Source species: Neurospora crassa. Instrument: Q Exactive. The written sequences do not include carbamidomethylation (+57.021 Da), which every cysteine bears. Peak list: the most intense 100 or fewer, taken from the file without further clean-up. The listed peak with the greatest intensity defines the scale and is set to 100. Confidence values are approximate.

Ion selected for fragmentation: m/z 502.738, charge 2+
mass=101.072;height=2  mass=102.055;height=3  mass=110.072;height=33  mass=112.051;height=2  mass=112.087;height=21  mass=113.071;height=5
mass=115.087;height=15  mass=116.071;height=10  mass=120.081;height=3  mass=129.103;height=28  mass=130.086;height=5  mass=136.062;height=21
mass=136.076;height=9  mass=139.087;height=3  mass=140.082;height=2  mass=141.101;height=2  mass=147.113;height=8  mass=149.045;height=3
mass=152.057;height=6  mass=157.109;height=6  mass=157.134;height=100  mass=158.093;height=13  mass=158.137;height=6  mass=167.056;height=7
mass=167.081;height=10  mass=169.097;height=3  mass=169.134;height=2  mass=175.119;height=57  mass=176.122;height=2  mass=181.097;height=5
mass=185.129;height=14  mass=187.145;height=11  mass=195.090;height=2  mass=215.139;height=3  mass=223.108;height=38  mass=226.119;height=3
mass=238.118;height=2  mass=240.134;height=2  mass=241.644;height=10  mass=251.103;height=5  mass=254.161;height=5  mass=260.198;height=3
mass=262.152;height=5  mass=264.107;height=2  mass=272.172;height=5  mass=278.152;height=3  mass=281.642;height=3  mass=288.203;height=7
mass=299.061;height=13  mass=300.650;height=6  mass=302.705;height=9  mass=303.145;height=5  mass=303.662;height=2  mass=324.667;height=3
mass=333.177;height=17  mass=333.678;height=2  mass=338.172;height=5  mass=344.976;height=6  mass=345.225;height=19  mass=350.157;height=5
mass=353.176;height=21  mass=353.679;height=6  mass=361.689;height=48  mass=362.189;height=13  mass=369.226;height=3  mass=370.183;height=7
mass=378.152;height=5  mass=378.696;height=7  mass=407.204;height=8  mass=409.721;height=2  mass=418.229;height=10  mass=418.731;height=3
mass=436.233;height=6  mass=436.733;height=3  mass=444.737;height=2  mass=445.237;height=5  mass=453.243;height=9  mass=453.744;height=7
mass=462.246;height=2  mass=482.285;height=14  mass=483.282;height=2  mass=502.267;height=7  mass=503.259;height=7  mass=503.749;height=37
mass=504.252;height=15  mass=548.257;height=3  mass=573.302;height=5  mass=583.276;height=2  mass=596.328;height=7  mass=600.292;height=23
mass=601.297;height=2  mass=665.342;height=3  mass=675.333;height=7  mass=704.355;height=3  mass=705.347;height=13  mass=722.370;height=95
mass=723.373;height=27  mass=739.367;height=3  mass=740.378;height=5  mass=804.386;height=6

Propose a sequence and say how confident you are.
AIGS[Phospho]NHGLR, near certain

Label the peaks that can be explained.
175.119 [y1] | 288.203 [y2] | 345.225 [y3] | 482.285 [y4] | 241.644 [y4++] | 596.328 [y5] | 185.129 [b2] | 157.109 [y1-H2O] | 158.093 [y1-NH3] | 665.342 [y6-H3PO4] | 333.177 [y6-H3PO4++] | 722.370 [y7-H3PO4] | 361.689 [y7-H3PO4++] | 418.229 [y8-H3PO4++] | 281.642 [b6-H3PO4++] | 157.134 [a2] | 195.090 [internal-HG] | 110.072 [imm(H)] | 112.087 [imm(R-NH3)] | 158.137 [a2 iso1] | 176.122 [y1 iso1] | 333.678 [y6-H3PO4++ iso1] | 362.189 [y7-H3PO4++ iso1] | 418.731 [y8-H3PO4++ iso1] | 483.282 [y4 iso1] | 723.373 [y7-H3PO4 iso1]

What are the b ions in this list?
b2.

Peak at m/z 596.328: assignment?
Assignment for m/z 596.328: y5, i.e. the last 5 residues (NHGLR), charge 1+.